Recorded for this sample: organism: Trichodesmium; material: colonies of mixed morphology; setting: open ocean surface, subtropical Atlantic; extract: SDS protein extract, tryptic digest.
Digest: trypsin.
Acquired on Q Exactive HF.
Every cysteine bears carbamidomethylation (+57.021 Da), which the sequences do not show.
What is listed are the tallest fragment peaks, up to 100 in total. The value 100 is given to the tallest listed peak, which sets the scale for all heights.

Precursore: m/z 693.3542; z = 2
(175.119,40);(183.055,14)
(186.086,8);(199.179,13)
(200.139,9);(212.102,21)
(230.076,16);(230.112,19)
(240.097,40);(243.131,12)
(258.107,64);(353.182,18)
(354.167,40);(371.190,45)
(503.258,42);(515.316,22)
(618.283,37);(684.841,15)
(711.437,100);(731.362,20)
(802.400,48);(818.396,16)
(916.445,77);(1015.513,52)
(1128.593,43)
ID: QELVNAIDQAER (prob. 99%)
Molecular formula: C57H96N18O22
Calculated monoisotopic mass: 1384.6947 Da
Mass error: -0.6 ppm
Explained intensity: 75%
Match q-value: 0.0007
Marked peaks:
175.119  y1
503.258  y4
618.283  y5
731.362  y6
802.400  y7
916.445  y8
1015.513  y9
1128.593  y10
258.107  b2
371.190  b3
240.097  b2-H2O
353.182  b3-H2O
354.167  b3-NH3
230.112  a2
684.841  prec-NH3 2+
186.086  internal NA
243.131  internal EL